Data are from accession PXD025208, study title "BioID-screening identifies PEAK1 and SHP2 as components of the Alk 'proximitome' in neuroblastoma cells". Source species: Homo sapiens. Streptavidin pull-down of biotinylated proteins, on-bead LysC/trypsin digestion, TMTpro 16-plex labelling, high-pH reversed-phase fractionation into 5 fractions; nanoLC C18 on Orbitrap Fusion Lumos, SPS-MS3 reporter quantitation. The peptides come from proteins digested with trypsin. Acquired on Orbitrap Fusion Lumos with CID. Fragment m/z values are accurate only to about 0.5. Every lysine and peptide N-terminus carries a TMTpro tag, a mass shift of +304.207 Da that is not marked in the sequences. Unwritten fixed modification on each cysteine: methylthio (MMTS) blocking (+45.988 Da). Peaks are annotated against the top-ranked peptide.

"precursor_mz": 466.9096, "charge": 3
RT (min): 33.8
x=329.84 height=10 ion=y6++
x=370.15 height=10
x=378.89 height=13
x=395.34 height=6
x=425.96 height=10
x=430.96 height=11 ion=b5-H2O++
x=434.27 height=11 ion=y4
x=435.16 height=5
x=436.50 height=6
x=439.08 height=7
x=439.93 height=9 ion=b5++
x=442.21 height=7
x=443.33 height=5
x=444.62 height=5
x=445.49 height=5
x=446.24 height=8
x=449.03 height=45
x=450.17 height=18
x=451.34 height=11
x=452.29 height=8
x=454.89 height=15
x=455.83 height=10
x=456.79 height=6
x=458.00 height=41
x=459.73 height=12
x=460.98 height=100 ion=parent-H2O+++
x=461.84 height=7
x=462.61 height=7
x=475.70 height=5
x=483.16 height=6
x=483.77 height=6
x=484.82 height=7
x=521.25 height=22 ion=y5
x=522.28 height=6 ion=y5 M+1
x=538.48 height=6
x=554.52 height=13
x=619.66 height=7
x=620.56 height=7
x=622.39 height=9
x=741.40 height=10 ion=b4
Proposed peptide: VYSSHSMGAR
Estimated probability: 85%
Other possibilities: other, probability 15%
Chemical formula: C53[13C]7H96N16[15N]2O18S | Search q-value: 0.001 | From protein: Nck-associated protein 5-like (NCKAP5L, Q9HCH0) | Position in protein: 751-760 | Order taken from the database: V1-S4, M7-R10